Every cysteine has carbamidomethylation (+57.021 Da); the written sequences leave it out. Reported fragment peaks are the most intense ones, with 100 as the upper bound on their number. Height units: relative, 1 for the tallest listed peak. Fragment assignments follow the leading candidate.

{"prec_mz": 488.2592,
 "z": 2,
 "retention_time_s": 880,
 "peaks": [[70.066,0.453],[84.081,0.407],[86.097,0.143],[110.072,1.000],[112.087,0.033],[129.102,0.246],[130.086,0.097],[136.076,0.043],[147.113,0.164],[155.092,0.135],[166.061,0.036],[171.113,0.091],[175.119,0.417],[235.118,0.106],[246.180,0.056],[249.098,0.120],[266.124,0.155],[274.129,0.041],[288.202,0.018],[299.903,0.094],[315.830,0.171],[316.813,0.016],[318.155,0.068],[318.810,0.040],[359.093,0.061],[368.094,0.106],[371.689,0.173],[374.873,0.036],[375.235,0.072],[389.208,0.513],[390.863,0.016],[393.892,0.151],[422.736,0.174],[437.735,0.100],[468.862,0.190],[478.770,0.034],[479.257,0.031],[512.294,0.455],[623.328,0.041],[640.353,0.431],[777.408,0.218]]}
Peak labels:
- 70.066: imm(P)
- 86.097: imm(L/I)
- 110.072: imm(H)
- 112.087: imm(R-NH3)
- 171.113: a2
- 175.119: y1
- 235.118: internal PH
- 266.124: internal HQ
- 288.202: y2
- 318.155: b3-H2O
- 375.235: y3
- 389.208: y6++
- 437.735: y7++
- 479.257: precursor-H2O++
- 512.294: y4
- 623.328: y5-NH3
- 640.353: y5
- 777.408: y6
Sequence: TPHQHSLR 0.99
Modifications: none; Monoisotopic mass: 974.5046 Da; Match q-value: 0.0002; From protein: Protein LIKE COV 2 (LCV2, Q9C8C1); Location: 248-255; Protein's organism: Arabidopsis thaliana; Neutral mass: 974.504 Da

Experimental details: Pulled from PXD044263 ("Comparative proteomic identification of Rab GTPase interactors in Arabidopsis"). Organism(s): Arabidopsis thaliana. The sample: strain: Col-0; material: roots; treatment: naphthyl acetic acid; dose: 5 µM; time: 3 days after treatment (17 days growth); medium: 0.3x Murashige and Skoog, 1% sucrose, liquid; extract: anti-GFP co-immunoprecipitation of crosslinked microsomes. The protease here was trypsin. Instrument of acquisition: Q Exactive.